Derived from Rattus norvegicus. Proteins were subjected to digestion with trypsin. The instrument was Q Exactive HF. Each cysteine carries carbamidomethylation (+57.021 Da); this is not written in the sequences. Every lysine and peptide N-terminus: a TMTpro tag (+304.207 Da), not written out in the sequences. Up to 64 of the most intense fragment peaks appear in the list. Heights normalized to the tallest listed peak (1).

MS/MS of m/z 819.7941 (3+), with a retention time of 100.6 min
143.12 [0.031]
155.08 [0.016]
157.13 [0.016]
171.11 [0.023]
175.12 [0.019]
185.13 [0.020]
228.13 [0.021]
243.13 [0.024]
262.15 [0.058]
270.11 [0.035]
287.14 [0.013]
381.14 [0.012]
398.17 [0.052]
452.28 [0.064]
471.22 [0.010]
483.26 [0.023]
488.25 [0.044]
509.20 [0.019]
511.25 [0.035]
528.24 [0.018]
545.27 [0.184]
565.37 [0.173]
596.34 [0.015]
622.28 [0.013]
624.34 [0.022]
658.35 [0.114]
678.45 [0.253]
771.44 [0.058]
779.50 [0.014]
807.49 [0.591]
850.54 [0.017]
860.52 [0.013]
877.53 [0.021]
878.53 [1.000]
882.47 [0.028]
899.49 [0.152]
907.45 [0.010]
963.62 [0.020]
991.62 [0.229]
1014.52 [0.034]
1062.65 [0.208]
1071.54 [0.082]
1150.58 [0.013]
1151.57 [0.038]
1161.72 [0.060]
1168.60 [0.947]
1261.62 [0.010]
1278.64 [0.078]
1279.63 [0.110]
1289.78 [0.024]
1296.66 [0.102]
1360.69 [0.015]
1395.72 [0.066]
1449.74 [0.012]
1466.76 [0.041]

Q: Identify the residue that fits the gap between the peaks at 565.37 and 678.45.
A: They sit 113.08 apart, and that matches leucine or isoleucine (L/I) (residue mass 113.08).

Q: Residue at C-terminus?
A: Arginine, i.e. R.

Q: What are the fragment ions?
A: [(175.12, "y1 +R"), (262.15, "y2 +S"), (488.25, "y4 +PE"), (545.27, "y5 +G"), (658.35, "y6 +L"), (771.44, "y7 +L"), (899.49, "y8 +Q"), (1014.52, "y9 +D"), (1071.54, "y10 +G"), (1168.60, "y11 +P"), (1296.66, "y12 +Q"), (1395.72, "y13 +V"), (1466.76, "y14 +A"), (452.28, "b1 +F"), (565.37, "b2 +I"), (678.45, "b3 +L"), (807.49, "b4 +E"), (878.53, "b5 +A"), (991.62, "b6 +I"), (1062.65, "b7 +A"), (1161.72, "b8 +V"), (1289.78, "b9 +Q"), (471.22, "y4-NH3"), (528.24, "y5-NH3"), (882.47, "y8-NH3"), (1150.58, "y11-H2O"), (1151.57, "y11-NH3"), (1278.64, "y12-H2O"), (1279.63, "y12-NH3"), (1449.74, "y14-NH3"), (860.52, "b5-H2O"), (779.50, "a4"), (850.54, "a5"), (963.62, "a6"), (143.12, "internal AV-CO"), (155.08, "internal PG"), (157.13, "internal AI-CO"), (171.11, "internal AV"), (185.13, "internal AI"), (228.13, "internal VQ"), (243.13, "internal LE"), (270.11, "internal PGD"), (398.17, "internal QPGD"), (511.25, "internal PGDQL"), (624.34, "internal PGDQLL")]

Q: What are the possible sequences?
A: FILEAIAVQPGDQLLGPESR (0.99)

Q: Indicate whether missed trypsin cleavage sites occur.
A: None.